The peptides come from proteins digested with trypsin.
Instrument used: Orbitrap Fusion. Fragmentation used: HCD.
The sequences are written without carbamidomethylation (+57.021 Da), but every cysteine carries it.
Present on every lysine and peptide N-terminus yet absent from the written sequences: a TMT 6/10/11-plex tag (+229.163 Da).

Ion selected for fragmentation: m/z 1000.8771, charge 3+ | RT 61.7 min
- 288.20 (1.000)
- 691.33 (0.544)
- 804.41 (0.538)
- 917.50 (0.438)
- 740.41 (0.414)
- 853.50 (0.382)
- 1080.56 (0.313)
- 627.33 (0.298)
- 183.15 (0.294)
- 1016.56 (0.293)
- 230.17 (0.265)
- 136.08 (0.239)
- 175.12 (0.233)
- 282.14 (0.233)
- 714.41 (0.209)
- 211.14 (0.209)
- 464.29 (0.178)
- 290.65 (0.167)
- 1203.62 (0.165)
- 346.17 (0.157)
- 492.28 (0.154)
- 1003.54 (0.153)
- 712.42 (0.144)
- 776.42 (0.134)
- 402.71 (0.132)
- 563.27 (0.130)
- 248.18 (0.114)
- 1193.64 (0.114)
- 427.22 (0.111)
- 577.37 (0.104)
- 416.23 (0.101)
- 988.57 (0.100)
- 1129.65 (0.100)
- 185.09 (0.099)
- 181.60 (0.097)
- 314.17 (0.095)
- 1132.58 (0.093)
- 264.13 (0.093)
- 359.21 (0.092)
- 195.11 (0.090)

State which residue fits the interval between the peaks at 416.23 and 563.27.
They sit 147.04 apart, and that matches methionine (M) with oxidation (residue mass 147.04).

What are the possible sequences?
EGM[+15.9949]QLIYLPPSPLLAESTTPITDIR (99%)

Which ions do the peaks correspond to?
immonium Y: 136.08
y1: 175.12
int LP-CO: 183.15
int PS: 185.09
int PP: 195.11
int LP: 211.14
whole tag: 230.17
int PPS-H2O: 264.13
int PPS: 282.14
y2: 288.20
int LAE: 314.17
b1: 359.21
b2: 416.23
int PITD: 427.22
int PPSPL: 492.28
b3: 563.27
b4-CH4SO: 627.33
b4: 691.33
y6: 714.41
b5-CH4SO: 740.41
a5: 776.42
b5: 804.41
b6-CH4SO: 853.50
b6: 917.50
y9: 1003.54
b7-CH4SO: 1016.56
b7: 1080.56
b8-CH4SO: 1129.65
y10: 1132.58
b8: 1193.64
y11: 1203.62